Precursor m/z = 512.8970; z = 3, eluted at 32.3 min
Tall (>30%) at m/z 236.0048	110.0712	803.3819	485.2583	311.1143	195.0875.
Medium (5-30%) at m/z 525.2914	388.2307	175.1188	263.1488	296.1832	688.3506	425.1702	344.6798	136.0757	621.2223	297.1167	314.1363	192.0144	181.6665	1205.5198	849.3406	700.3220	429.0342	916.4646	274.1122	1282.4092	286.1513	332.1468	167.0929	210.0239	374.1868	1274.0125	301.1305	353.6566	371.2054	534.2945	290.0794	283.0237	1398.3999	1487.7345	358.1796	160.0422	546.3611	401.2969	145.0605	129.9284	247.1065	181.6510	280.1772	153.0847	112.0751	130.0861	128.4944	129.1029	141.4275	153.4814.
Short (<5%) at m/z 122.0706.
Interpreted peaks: y1 (175.1188); y3 (388.2307); y4 (525.2914); y4 2+ (263.1488); y5 (688.3506); y5 2+ (344.6798); y6 (803.3819); y7 (916.4646); y11 2+ (700.3220); b2 (195.0875); b3 (332.1468); b5 (621.2223); b5 2+ (311.1143); b7 (849.3406); b7 2+ (425.1702); y3-NH3 (371.2054); b3-H2O (314.1363); a2 (167.0929); internal-C[+57.0215]E (290.0794); internal-YH (301.1305); immonium H (110.0712); immonium Y (136.0757)
Shortlist:
#1 HGHC[+57.0215]EIDYHNVR [firm, 99%]
Elemental formula: C64H93N23O20S
Mass error: +0.2 ppm
Protein: Probable acyl-CoA dehydrogenase FadE2 (fadE2, P96831)
Taxon: Mycobacterium tuberculosis
Neutral mass: 1535.669 Da

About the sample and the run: Source organism: Mycobacterium tuberculosis H37Rv. Cleaved with trypsin. Mass spectrometer used: Orbitrap Eclipse.